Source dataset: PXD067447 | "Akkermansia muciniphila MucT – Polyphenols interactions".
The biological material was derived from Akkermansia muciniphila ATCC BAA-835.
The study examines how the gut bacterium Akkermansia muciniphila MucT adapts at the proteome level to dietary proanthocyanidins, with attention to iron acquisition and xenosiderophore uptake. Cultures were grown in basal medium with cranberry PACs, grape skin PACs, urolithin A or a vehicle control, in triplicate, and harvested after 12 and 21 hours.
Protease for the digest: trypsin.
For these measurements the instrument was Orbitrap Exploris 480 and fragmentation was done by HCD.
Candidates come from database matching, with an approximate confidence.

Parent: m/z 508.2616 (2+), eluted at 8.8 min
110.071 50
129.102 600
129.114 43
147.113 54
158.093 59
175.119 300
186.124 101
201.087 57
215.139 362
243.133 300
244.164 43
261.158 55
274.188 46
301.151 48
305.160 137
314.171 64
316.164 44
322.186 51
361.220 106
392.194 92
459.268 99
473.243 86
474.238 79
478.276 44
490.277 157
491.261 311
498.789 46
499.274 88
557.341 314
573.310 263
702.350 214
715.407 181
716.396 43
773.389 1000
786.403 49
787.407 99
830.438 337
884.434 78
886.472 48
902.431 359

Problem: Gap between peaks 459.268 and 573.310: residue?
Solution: The gap equals 114.042 and corresponds to asparagine (N), which has a residue mass of 114.043.

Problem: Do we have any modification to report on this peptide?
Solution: None to report.

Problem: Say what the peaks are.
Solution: 175.119 y1 +R; 274.188 y2 +V; 459.268 y4 +GQ; 573.310 y5 +N; 702.350 y6 +E; 773.389 y7 +A; 902.431 y8 +E; 243.133 b2 +IE; 314.171 b3 +A; 158.093 y1-NH3; 215.139 a2; 201.087 int EA; 129.114 immonium R

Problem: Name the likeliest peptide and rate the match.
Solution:
* IEAENGQVR | very high
Looks chimeric with: GKDGTPLTAR [z=2] - 186.124 b2; 301.151 b3; 557.341 y5; 715.407 y7; 830.438 y8